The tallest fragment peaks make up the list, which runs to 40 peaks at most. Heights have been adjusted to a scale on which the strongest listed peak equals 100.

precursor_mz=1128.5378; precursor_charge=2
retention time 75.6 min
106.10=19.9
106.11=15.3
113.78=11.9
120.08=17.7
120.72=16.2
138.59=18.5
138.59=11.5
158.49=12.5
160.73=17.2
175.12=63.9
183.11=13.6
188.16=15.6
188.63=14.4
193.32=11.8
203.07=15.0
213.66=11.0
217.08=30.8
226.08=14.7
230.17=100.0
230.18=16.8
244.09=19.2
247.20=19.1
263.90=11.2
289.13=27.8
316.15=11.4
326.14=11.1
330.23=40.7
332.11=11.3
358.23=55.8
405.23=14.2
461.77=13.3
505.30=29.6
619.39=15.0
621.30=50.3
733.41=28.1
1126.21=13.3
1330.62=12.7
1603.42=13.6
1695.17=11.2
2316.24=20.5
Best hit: [TMT6plex]-QFLDTQDENISDSEVMR (prob. 90%)
Theoretical neutral mass: 2255.0579 Da
Precursor mass error: +1.4 ppm
Bond coverage: 6 of 16
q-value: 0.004
From protein: Serrate RNA effector molecule homolog (Ars2, Q9V9K7)
Organism: Drosophila melanogaster
Explained peaks: 120.08 -> immonium F, 175.12 -> y1, 230.17 -> whole tag, 289.13 -> y2-NH3, 316.15 -> ISD internal, 330.23 -> a1, 332.11 -> DSE internal, 358.23 -> b1, 405.23 -> y3, 505.30 -> b2, 621.30 -> y5, 733.41 -> b4

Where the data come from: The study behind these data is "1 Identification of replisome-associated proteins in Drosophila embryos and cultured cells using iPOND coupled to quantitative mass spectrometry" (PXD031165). organism=Drosophila melanogaster. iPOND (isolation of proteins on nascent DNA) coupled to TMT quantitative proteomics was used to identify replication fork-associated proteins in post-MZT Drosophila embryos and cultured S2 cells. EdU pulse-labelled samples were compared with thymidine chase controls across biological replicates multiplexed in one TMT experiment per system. Sample conditions: material: whole embryos; time: 3-5 h after egg laying (post-MZT); extract: iPOND streptavidin pull-down of EdU-labelled nascent chromatin; multiplexed conditions: EdU pulse and thymidine chase replicates. Digested with trypsin. Peptides were fragmented with HCD.